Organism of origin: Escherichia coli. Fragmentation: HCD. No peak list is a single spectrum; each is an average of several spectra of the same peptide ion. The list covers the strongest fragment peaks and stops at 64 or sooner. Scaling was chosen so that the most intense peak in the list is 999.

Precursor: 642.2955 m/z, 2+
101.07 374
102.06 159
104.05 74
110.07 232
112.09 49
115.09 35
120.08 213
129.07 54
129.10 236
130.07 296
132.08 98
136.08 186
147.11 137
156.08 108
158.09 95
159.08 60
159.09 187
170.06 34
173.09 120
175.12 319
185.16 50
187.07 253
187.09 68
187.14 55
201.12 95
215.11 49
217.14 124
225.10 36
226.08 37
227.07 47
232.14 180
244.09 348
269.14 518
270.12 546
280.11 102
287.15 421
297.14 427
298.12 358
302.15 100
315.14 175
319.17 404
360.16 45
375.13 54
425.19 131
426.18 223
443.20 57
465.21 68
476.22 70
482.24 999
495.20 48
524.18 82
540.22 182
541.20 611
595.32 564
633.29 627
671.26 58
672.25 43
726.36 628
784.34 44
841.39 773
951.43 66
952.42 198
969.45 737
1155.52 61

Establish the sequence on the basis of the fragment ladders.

Since the precursor at m/z 642.2955 has charge 2+, its neutral mass is 1282.576 Da.

For the y series, read from the C-terminus and start from water plus a proton (19.018):
y1 175.12: +156.10 = R
y2 232.14: +57.02 = G
y3 319.17: +87.03 = S
y4 482.24: +163.07 = Y
y5 595.32: +113.08 = L/I
y6 726.36: +131.04 = M
y7 841.39: +115.03 = D
y8 969.45: +128.06 = Q
y9 1155.52: +186.07 = W
Step from the last y ion to MH+: 128.06 = Q

b ladder as read from the N-terminus, with a proton (1.007) as the base:
b2 315.14: +314.13 = tentatively Q + W, order unknown
b3 443.20: +128.06 = Q

The matching sequence is QWQDMIYSGR, which has a calculated mass of 1282.576 Da. The masses do not tell L from I, so that choice is not read from the ladders.

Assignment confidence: secure, 99%
Fragment assignments:
175.12	y1 +R
232.14	y2 +G
319.17	y3 +S
482.24	y4 +Y
595.32	y5 +I
726.36	y6 +M
841.39	y7 +D
969.45	y8 +Q
1155.52	y9 +W
315.14	b2 +QW
443.20	b3 +Q
158.09	y1-NH3
215.11	y2-NH3
302.15	y3-NH3
465.21	y4-NH3
951.43	y8-H2O
952.42	y8-NH3
476.22	y8-H2O++
297.14	b2-H2O
298.12	b2-NH3
425.19	b3-H2O
426.18	b3-NH3
540.22	b4-H2O
541.20	b4-NH3
671.26	b5-H2O
672.25	b5-NH3
784.34	b6-H2O
101.07	a1
287.15	a2
633.29	precursor-H2O++
244.09	int QD
360.16	int DMI
375.13	int QDM
104.05	Imm-M
112.09	Imm-R-NH3
136.08	Imm-Y
159.09	Imm-W